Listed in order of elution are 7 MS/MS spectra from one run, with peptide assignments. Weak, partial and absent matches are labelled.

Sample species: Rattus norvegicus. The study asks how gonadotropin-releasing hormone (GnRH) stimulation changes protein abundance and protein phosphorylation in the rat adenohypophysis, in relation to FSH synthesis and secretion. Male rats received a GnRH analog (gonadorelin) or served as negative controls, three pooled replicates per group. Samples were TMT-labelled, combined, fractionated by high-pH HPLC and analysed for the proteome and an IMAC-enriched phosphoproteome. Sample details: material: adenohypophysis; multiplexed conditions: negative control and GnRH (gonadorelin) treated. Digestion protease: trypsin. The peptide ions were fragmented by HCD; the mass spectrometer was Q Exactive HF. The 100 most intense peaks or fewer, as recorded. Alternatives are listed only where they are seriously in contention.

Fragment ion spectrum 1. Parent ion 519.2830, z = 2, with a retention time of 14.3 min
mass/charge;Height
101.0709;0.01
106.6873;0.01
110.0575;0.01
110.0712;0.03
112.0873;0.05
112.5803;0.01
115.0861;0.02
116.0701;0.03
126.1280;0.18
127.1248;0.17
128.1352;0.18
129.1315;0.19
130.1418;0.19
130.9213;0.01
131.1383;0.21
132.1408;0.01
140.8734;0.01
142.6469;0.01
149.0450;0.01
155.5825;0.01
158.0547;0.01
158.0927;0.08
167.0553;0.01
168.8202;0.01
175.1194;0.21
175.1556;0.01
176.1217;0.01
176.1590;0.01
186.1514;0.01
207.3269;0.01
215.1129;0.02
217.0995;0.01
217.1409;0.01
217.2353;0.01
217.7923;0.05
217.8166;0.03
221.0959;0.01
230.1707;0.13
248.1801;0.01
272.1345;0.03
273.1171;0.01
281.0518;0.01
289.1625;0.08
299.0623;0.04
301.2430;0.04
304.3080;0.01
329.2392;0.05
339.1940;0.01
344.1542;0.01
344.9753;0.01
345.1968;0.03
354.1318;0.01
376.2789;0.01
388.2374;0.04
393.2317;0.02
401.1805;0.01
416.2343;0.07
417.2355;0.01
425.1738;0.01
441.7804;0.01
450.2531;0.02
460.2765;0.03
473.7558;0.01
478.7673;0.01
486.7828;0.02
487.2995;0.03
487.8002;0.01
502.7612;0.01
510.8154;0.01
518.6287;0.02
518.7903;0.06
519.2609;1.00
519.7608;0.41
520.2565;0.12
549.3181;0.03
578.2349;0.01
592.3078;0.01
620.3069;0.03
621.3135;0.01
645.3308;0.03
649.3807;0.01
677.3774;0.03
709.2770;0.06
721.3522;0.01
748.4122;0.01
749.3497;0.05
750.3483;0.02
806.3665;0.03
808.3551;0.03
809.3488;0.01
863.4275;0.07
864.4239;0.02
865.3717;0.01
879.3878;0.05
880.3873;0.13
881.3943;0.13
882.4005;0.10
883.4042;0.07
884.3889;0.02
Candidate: (tmt)-YGVQADR (favoured)
Explained peaks: y1 at 175.1194 | y6 at 645.3308 | b1 at 393.2317 | b2 at 450.2531 | b3 at 549.3181 | b4 at 677.3774 | b5 at 748.4122 | b6 at 863.4275 | y1-NH3 at 158.0927 | y2-H2O at 272.1345 | y2-NH3 at 273.1171 | y3-NH3 at 344.1542 | a4 at 649.3807 | imm(Q) at 101.0709 | imm(R-NH3) at 112.0873 | intact tag at 230.1707 | reporter at 126.1280 | reporter at 127.1248 | reporter at 128.1352 | reporter at 129.1315 | reporter at 130.1418 | reporter at 131.1383 | reporter M+1 at 132.1408 | y1 M+1 at 176.1217 | b6 M+1 at 864.4239

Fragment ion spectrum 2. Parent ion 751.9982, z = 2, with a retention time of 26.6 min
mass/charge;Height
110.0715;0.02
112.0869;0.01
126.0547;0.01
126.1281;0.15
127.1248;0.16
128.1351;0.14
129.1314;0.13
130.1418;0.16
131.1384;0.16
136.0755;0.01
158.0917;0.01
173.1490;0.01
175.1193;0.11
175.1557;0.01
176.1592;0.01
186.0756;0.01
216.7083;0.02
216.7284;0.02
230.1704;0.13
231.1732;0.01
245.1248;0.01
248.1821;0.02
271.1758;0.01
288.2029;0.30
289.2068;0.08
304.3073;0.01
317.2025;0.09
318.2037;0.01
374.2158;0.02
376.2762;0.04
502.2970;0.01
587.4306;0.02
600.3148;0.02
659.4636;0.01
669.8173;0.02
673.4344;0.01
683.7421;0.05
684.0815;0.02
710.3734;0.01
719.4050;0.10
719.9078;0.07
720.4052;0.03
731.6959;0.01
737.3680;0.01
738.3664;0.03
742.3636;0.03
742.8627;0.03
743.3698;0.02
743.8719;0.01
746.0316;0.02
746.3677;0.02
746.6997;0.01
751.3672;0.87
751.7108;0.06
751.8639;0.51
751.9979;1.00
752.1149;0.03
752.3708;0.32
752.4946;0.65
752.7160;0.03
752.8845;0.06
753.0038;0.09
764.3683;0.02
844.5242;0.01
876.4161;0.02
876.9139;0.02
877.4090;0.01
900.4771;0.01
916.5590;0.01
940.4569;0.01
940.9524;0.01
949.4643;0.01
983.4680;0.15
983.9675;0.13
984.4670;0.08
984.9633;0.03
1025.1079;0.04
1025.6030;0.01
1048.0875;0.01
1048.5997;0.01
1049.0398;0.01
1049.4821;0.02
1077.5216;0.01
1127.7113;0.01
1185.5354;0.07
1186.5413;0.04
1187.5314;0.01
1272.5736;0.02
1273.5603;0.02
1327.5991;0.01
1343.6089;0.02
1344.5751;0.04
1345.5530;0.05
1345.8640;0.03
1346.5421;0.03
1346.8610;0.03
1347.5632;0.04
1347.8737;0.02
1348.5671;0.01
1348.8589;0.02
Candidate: no confident match

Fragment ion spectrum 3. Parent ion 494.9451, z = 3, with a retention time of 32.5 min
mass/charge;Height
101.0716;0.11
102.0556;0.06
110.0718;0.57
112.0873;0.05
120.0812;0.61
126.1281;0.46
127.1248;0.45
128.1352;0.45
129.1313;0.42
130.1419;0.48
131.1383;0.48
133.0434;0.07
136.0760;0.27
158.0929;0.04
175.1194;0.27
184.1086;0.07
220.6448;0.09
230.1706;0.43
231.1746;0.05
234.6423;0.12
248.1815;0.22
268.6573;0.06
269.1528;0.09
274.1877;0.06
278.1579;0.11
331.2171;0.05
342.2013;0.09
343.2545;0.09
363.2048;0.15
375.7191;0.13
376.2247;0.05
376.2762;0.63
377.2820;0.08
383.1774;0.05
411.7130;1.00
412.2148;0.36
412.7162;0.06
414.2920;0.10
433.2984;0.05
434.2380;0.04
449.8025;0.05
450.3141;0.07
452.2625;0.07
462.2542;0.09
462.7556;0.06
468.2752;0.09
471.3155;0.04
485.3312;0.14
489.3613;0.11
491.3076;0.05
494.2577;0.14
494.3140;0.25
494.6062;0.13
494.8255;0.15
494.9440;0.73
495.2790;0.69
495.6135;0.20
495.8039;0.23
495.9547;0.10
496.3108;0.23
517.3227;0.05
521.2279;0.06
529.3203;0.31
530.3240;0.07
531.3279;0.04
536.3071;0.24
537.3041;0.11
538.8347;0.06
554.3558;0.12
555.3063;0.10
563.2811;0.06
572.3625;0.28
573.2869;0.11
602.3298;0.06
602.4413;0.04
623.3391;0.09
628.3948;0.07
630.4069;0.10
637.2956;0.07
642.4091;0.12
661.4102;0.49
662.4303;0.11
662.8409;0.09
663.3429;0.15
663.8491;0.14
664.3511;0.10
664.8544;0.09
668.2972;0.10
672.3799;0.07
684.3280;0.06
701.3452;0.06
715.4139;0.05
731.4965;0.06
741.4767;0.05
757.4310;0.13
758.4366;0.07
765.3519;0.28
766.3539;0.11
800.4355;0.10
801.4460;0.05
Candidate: none found

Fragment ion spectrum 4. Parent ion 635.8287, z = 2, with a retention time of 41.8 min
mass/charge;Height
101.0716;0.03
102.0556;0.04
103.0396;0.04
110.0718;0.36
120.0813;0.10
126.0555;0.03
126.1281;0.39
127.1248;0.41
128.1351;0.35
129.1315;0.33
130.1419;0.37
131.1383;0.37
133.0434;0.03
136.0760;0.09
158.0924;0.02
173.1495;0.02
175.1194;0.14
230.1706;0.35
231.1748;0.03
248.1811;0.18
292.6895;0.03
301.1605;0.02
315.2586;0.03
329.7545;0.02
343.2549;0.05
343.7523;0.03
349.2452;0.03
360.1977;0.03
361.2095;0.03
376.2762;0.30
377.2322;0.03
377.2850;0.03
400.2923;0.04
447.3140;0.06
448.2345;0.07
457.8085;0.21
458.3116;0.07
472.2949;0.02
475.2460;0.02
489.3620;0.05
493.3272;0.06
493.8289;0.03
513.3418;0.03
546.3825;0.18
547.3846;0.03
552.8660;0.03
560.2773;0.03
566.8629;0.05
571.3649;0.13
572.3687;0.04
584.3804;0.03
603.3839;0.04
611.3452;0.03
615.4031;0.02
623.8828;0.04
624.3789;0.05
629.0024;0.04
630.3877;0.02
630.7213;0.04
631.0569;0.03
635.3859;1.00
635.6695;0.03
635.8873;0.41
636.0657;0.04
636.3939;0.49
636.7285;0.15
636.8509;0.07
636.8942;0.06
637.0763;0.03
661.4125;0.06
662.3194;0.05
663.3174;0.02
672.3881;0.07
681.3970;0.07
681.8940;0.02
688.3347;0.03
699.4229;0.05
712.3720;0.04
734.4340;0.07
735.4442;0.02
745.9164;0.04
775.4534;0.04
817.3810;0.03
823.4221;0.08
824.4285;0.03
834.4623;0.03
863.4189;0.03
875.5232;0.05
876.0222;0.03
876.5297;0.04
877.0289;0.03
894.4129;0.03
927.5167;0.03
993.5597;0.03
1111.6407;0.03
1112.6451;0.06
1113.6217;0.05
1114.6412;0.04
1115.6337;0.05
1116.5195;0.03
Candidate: (tmt)-FFSPDIC(cam)R (uncertain)
Explained peaks: y1 at 175.1194 | y3 at 448.2345 | y7 at 894.4129 | b1 at 377.2322 | b3 at 611.3452 | b5 at 823.4221 | y1-NH3 at 158.0924 | a1 at 349.2452 | imm(F) at 120.0813 | imm(C(cam)) at 133.0434 | intact tag at 230.1706 | reporter at 126.1281 | reporter at 127.1248 | reporter at 128.1351 | reporter at 129.1315 | reporter at 130.1419 | reporter at 131.1383 | intact tag M+1 at 231.1748 | b5 M+1 at 824.4285

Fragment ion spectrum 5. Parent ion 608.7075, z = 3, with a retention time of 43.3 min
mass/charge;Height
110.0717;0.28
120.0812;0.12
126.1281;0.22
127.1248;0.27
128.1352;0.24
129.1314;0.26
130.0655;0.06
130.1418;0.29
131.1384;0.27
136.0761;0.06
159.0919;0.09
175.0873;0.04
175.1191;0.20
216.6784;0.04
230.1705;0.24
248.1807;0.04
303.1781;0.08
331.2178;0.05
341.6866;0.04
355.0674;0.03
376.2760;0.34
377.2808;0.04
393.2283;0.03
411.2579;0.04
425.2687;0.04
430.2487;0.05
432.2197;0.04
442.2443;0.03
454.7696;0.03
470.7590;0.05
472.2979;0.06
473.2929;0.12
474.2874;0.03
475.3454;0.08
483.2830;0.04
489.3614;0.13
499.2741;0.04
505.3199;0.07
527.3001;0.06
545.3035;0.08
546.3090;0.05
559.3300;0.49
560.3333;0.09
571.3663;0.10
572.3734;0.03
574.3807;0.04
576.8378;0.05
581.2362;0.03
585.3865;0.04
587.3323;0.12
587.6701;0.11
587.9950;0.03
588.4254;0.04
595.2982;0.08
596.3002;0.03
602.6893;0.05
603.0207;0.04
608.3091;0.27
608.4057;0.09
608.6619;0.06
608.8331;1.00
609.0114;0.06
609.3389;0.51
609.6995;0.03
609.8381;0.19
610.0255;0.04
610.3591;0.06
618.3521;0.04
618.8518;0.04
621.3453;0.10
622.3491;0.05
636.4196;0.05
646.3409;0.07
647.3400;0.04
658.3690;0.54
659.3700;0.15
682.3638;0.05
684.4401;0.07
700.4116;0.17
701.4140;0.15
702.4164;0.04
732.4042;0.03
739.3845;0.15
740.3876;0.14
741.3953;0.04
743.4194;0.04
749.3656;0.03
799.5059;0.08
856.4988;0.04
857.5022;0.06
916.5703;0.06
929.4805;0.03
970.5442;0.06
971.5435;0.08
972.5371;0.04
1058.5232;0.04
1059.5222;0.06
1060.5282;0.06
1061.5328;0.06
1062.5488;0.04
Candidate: unknown
Seems to contain ions of: (tmt)-ELLDVGNIGHLEQR, 3+, precursor 608.01. Ions: y1 at 175.1191 | y2 at 303.1781 | y3 at 432.2197 | b2 at 472.2979 | y4 at 545.3035 | y5 at 682.3638 | b4 at 700.4116 | y6 at 739.3845 | b6 at 856.4988 | b7 at 970.5442

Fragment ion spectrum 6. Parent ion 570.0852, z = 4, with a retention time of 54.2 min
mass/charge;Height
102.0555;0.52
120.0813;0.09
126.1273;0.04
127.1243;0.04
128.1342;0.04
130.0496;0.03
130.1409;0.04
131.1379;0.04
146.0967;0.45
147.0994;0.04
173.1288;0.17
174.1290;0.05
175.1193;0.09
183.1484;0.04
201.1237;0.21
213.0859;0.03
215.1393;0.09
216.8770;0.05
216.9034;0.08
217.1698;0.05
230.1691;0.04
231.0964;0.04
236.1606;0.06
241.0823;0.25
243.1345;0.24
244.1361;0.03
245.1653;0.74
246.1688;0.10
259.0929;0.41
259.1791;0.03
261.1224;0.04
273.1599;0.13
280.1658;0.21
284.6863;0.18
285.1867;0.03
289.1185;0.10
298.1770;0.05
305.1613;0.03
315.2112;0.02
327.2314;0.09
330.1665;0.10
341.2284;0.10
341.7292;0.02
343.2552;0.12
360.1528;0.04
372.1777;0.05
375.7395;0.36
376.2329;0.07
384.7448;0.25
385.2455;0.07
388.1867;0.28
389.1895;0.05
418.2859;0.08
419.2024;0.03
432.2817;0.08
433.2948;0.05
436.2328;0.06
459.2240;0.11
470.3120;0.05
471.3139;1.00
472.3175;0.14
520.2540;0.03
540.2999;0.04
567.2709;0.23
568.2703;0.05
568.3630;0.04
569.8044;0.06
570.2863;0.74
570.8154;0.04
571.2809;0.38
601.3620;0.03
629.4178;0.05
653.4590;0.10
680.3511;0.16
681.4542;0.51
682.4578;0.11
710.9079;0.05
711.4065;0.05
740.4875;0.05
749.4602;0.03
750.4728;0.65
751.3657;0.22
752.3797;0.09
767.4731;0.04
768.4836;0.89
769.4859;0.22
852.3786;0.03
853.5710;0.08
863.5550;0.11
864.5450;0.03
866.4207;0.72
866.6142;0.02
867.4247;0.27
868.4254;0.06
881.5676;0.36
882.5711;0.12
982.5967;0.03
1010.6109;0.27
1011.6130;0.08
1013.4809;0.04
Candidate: (tmt)-QIPLSLSVYLFAVNTINR (uncertain)
Explained peaks: y1 at 175.1193 | b2 at 471.3139 | b3 at 568.3630 | b4 at 681.4542 | b5 at 768.4836 | b6 at 881.5676 | b5-H2O at 750.4728 | b6-H2O at 863.5550 | b6-NH3 at 864.5450 | a4 at 653.4590 | a5 at 740.4875 | a6 at 853.5710 | int. PLS-H2O at 280.1658 | int. PLS at 298.1770 | imm(F) at 120.0813 | intact tag at 230.1691 | reporter at 126.1273 | reporter at 127.1243 | reporter at 128.1342 | reporter at 130.1409 | reporter at 131.1379 | b2 M+1 at 472.3175 | b4 M+1 at 682.4578 | b5 M+1 at 769.4859 | b6 M+1 at 882.5711

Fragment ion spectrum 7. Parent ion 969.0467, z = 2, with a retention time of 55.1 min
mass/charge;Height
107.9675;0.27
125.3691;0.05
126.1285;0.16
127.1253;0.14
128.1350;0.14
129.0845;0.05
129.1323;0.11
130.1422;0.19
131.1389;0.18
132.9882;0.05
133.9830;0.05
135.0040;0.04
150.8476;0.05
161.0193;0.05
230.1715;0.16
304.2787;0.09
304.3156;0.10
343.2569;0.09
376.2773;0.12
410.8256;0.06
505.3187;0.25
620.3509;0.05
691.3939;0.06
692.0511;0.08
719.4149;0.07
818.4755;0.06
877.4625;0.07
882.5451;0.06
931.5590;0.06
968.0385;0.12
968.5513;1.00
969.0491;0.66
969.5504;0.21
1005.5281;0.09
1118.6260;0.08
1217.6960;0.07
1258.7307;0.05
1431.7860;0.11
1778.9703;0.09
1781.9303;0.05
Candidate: no confident match